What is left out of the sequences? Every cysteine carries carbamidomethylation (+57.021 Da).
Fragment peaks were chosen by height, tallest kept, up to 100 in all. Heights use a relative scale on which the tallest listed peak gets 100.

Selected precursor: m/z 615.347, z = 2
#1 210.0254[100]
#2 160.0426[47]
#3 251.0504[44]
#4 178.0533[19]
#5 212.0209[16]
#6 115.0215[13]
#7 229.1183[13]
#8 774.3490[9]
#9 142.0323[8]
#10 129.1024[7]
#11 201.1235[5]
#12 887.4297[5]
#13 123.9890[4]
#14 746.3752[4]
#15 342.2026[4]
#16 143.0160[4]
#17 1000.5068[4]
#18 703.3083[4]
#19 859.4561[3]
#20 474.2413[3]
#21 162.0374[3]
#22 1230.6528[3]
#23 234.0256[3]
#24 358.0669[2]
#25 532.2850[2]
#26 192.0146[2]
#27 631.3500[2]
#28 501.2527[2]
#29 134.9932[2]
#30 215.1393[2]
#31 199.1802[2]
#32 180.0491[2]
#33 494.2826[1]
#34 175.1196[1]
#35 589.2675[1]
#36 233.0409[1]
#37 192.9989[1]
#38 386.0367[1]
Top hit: IEKLDVASQAR
Assignment confidence: 90%
Modifications: none
Chemical formula: C52H92N16O18
Monoisotopic mass: 1228.6776 Da
Bond coverage: 6 of 10
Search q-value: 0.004
Measured neutral mass: 1228.679 Da
Residues whose order the peaks leave open: I1-E2, A7-A10
Peak identities:
y1	175.1196
a2	215.1393
y9²⁺	494.2826
y5	532.2850
y6	631.3500
y7	746.3752
y8	859.4561

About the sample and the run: Peptides were produced with trypsin as the protease. Acquisition instrument: Orbitrap Fusion. Note that fragments of known charge are reported as if singly charged.